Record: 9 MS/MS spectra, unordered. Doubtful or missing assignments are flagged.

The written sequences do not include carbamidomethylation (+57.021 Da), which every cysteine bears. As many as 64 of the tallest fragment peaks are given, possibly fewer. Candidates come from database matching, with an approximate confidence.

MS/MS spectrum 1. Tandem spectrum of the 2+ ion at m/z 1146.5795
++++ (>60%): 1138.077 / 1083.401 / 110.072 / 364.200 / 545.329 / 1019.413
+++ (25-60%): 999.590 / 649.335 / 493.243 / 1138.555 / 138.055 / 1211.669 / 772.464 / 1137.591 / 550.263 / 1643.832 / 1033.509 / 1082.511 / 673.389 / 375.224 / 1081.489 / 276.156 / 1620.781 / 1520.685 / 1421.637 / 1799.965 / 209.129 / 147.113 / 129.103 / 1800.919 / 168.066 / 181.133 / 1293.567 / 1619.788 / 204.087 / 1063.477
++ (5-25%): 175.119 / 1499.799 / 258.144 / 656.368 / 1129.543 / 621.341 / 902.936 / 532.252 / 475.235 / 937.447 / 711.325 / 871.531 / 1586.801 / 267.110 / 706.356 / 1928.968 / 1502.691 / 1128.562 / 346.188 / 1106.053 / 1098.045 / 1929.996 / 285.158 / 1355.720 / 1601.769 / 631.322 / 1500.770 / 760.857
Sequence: [+42.0106]-ALHEGVGSGSGSPDGAVVQGLVEK [75%]
Fragment ions:
- y1, 147.113
- y2, 276.156
- y3, 375.224
- y5, 545.329
- y6, 673.389
- y7, 772.464
- y8, 871.531
- y10, 999.590
- y12, 1211.669
- y14, 1355.720
- y16, 1499.799
- y17, 1586.801
- y18, 1643.832
- y21, 1928.968
- y22^2, 1033.509
- b3, 364.200
- b4, 493.243
- b5, 550.263
- b6, 649.335
- b7, 706.356
- b10, 937.447
- b12, 1081.489
- b14, 1293.567
- b16, 1421.637
- b16^2, 711.325
- b17, 1520.685
- b17^2, 760.857
- b18, 1619.788
- b20^2, 902.936
- y1-H2O, 129.103
- y2-H2O, 258.144
- y6-NH3, 656.368
- b2-H2O, 209.129
- b3-H2O, 346.188
- b4-H2O, 475.235
- b5-H2O, 532.252
- b6-H2O, 631.322
- b12-H2O, 1063.477
- b17-H2O, 1502.691
- b18-H2O, 1601.769
- a6, 621.341
- precursor-H2O^2, 1137.591
- precursor-NH3^2, 1138.077
- HE internal, 267.110
- VQG internal, 285.158
- Imm-H, 110.072
- b18 M+1, 1620.781

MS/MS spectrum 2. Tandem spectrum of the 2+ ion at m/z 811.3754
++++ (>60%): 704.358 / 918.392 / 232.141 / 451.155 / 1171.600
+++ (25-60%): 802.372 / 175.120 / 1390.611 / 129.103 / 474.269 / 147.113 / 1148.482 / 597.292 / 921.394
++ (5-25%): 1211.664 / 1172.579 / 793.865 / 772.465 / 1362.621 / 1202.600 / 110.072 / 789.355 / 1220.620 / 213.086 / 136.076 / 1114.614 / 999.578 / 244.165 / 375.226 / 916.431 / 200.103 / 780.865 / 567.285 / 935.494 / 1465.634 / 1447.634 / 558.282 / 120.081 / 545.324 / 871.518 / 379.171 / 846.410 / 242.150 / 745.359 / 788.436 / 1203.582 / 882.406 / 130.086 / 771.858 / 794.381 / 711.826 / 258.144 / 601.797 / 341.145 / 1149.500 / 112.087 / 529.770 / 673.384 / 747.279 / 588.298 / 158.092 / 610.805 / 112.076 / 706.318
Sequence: AQGGDGVVPDTELEGR, carrying a sodium ion in place of a proton (+21.982 Da) at an undetermined site [40%]
Fragment ions:
- y1, 175.120
- y2, 232.141
- y4, 474.269
- y6, 704.358
- y8, 916.431
- y11, 1171.600
- y14^2, 711.826
- b2, 200.103
- b5, 451.155
- b8, 706.318
- b10, 918.392
- b12, 1148.482
- b14, 1390.611
- b15, 1447.634
- y1-NH3, 158.092
- a14, 1362.621
- precursor-H2O^2, 802.372
- PD internal, 213.086
- Imm-R-NH3, 112.087

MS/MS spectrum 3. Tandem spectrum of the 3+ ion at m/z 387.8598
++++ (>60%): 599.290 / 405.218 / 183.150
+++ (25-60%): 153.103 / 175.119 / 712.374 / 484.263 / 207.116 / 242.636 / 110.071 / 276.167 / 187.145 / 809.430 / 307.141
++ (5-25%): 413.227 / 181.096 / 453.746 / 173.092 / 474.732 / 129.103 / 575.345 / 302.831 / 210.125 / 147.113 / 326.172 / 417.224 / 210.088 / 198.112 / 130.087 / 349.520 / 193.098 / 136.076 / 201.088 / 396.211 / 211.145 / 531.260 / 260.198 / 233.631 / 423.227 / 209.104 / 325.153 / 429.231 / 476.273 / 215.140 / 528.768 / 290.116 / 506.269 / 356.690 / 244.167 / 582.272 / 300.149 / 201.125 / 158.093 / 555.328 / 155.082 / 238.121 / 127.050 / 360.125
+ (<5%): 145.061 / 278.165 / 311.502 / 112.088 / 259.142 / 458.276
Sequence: DGT[-18.0106]PPIDAHTR [55%]; or D[-18.0106]GTPPIDAHTR [35%]
Fragment ions (best match):
- y1, 175.119
- y2, 276.167
- y3, 413.227
- y3^2, 207.116
- y4, 484.263
- y4^2, 242.636
- y5, 599.290
- y5^2, 300.149
- y6, 712.374
- y6^2, 356.690
- y7, 809.430
- y7^2, 405.218
- y8^2, 453.746
- y8^3, 302.831
- y10^3, 349.520
- y1-NH3, 158.093
- y2-NH3, 259.142
- y3-H2O^2, 198.112
- y4-H2O^2, 233.631
- y7-H2O^2, 396.211
- a2, 145.061
- T[-18.0106]P-CO internal, 153.103
- T[-18.0106]P internal, 181.096
- PI-CO internal, 183.150
- AH internal, 209.104
- PI internal, 211.145
- GT[-18.0106]P internal, 238.121
- PID internal, 326.172
- PPID internal, 423.227
- Imm-H, 110.071
- Imm-R-NH3, 112.088

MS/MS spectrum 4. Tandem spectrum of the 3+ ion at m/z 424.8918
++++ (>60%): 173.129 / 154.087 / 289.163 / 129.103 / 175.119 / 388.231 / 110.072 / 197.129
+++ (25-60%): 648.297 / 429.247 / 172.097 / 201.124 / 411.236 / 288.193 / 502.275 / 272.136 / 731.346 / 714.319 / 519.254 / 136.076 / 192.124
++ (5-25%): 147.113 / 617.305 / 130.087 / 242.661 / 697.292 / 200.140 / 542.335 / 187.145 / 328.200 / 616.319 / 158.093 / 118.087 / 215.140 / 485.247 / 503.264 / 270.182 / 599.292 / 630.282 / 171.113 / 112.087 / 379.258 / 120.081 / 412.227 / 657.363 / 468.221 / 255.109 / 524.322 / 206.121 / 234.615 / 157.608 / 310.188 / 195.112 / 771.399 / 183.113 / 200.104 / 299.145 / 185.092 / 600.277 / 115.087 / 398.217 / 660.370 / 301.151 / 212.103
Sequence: KAQTLNN[+0.9840]NVNR [45%]; or KAQTLN[+0.9840]NNVNR [40%]
Fragment ions (best match):
- y1, 175.119
- y2, 289.163
- y3, 388.231
- y4, 502.275
- y5, 617.305
- y6, 731.346
- b2, 200.140
- b3, 328.200
- b4, 429.247
- b5, 542.335
- b7, 771.399
- y1-NH3, 158.093
- y2-NH3, 272.136
- y4-NH3, 485.247
- y5-NH3, 600.277
- y6-NH3, 714.319
- b2-NH3, 183.113
- b3-H2O, 310.188
- b4-H2O, 411.236
- b4-H2O^2, 206.121
- b5-H2O, 524.322
- AQT internal, 301.151
- Imm-R-NH3, 112.087

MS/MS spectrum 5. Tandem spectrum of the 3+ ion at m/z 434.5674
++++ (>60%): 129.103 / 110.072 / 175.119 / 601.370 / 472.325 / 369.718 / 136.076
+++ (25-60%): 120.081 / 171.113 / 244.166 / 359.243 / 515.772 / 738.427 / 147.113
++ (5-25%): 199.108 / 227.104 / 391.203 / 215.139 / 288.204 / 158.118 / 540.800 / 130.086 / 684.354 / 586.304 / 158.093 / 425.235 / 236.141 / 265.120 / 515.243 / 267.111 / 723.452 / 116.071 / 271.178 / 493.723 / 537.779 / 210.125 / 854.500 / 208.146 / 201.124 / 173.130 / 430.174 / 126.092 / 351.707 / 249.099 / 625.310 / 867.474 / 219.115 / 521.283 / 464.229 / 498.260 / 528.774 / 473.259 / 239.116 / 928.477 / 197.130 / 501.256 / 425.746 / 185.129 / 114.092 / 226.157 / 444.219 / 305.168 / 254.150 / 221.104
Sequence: [+42.0106]-TKYEHELALR [90%]
Fragment ions:
- y1, 175.119
- y2, 288.204
- y3, 359.243
- y4, 472.325
- y5, 601.370
- y6, 738.427
- y6^2, 369.718
- y7, 867.474
- y8^2, 515.772
- y1-NH3, 158.093
- y2-NH3, 271.178
- y7-H2O^2, 425.235
- b2-H2O, 254.150
- a1, 116.071
- a2, 244.166
- LA internal, 185.129
- EH-CO internal, 239.116
- EH-H2O internal, 249.099
- EH internal, 267.111
- YEH internal, 430.174
- Imm-H, 110.072
- Imm-Y, 136.076

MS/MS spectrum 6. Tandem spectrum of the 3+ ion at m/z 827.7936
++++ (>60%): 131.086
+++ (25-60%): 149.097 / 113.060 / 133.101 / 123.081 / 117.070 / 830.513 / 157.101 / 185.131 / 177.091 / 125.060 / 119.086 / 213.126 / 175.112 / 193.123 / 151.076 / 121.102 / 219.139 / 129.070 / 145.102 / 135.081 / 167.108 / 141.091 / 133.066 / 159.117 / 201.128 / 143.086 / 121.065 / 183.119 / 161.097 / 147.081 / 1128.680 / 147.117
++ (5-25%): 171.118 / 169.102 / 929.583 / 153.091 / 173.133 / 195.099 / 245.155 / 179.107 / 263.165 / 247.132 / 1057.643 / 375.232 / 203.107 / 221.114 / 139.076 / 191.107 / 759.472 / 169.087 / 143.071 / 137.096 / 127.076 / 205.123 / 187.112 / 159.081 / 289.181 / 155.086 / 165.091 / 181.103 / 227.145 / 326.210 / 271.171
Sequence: [+42.0106]-AVLSSPAVTEQEVAQVASAILSLR [40%]
Fragment ions:
- y3, 375.232
- y7, 759.472
- y8, 830.513
- y9, 929.583
- y10, 1057.643
- y11, 1128.680
- b2, 213.126
- b3, 326.210
- a2, 185.131

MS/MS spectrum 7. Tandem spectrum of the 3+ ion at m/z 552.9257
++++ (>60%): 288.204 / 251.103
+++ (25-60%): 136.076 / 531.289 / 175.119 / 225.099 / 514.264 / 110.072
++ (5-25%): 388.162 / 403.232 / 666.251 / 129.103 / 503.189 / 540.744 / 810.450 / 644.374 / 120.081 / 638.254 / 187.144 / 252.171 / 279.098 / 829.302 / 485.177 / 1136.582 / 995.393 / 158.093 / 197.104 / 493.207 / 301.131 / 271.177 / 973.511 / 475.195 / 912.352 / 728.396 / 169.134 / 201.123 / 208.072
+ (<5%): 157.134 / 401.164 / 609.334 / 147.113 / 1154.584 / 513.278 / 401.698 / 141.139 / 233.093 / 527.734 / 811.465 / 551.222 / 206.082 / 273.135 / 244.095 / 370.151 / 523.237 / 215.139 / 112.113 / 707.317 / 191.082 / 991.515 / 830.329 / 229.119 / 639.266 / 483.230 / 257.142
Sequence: DYSHYYT[-18.0106]TIQDLR [75%]; or DYSHYYTT[-18.0106]IQDLR [15%]
Fragment ions (best match):
- y1, 175.119
- y2, 288.204
- y3, 403.232
- y4, 531.289
- y5, 644.374
- y8, 991.515
- y9, 1154.584
- b2, 279.098
- b4, 503.189
- b5, 666.251
- b7, 912.352
- y1-NH3, 158.093
- y2-NH3, 271.177
- y4-H2O, 513.278
- y4-NH3, 514.264
- y4-H2O^2, 257.142
- y6-NH3, 728.396
- y7-H2O, 810.450
- y8-H2O, 973.511
- y9-H2O, 1136.582
- b4-H2O, 485.177
- b8-H2O, 995.393
- a2, 251.103
- a4, 475.195
- a5, 638.254
- TI-CO internal, 187.144
- SH-CO internal, 197.104
- DL-CO internal, 201.123
- TI internal, 215.139
- SH internal, 225.099
- DL internal, 229.119
- QD internal, 244.095
- HY-CO internal, 273.135
- HY internal, 301.131
- YSH-H2O internal, 370.151
- YSH internal, 388.162
- YSHY internal, 551.222
- Imm-H, 110.072
- Imm-Y, 136.076

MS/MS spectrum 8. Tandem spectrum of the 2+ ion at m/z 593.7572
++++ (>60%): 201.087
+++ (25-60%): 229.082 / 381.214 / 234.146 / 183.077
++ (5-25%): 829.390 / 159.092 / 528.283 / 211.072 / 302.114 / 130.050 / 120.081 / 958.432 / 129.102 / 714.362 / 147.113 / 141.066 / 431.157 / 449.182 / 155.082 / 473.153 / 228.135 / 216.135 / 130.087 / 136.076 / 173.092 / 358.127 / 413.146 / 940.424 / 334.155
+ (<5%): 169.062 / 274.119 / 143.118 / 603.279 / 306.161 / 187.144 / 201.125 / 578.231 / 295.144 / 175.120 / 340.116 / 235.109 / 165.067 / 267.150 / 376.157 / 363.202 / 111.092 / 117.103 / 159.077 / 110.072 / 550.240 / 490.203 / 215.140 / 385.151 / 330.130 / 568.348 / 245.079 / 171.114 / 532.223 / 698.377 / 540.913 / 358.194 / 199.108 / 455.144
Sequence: [+42.0106]-DAEDWFFSK [80%]
Fragment ions:
- y1, 147.113
- y2, 234.146
- y3, 381.214
- y4, 528.283
- y5, 714.362
- y6, 829.390
- y7, 958.432
- b2, 229.082
- b3, 358.127
- b4, 473.153
- y1-H2O, 129.102
- y1-NH3, 130.087
- y2-H2O, 216.135
- y3-H2O, 363.202
- y7-H2O, 940.424
- b2-H2O, 211.072
- b3-H2O, 340.116
- b4-H2O, 455.144
- a1, 130.050
- a2, 201.087
- a3, 330.130
- FS internal, 235.109
- ED internal, 245.079
- FF-CO internal, 267.150
- DW-CO internal, 274.119
- FF internal, 295.144
- DW internal, 302.114
- WF-CO internal, 306.161
- WF internal, 334.155
- EDW-H2O internal, 413.146
- EDW internal, 431.157
- DWF internal, 449.182
- Imm-F, 120.081
- Imm-W, 159.092

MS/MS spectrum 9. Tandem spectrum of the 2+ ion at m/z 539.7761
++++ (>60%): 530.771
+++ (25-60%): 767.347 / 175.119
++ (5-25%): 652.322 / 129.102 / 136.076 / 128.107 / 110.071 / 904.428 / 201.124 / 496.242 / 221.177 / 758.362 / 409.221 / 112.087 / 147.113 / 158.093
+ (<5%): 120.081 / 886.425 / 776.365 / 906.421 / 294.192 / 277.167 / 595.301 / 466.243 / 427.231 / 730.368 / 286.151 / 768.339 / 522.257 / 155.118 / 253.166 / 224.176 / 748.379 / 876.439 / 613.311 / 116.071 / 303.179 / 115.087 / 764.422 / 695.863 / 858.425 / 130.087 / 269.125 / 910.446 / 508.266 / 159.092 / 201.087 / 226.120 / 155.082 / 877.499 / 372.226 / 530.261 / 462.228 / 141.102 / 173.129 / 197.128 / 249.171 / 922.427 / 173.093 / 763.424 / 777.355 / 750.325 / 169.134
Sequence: [+42.0106]-IRDWYQR [85%]
Fragment ions:
- y1, 175.119
- y2, 303.179
- y3, 466.243
- y4, 652.322
- y5, 767.347
- y6^2, 462.228
- b3, 427.231
- b4, 613.311
- b6, 904.428
- y1-NH3, 158.093
- y2-NH3, 286.151
- y5-NH3, 750.325
- y6-NH3, 906.421
- b2-H2O, 294.192
- b3-H2O, 409.221
- b4-H2O, 595.301
- b5-H2O, 758.362
- b6-H2O, 886.425
- a1, 128.107
- a6, 876.439
- precursor-H2O^2, 530.771
- Imm-R-NH3, 112.087
- Imm-Y, 136.076
- Imm-W, 159.092

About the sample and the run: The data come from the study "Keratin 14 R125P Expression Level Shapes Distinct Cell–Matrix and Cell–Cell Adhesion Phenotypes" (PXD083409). The biological source of the sample is Homo sapiens. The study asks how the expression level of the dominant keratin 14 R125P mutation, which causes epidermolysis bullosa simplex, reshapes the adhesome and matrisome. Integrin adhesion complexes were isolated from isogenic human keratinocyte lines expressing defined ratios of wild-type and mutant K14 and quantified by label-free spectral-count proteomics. The proteins were cleaved with trypsin. Instrument: Q Exactive HF.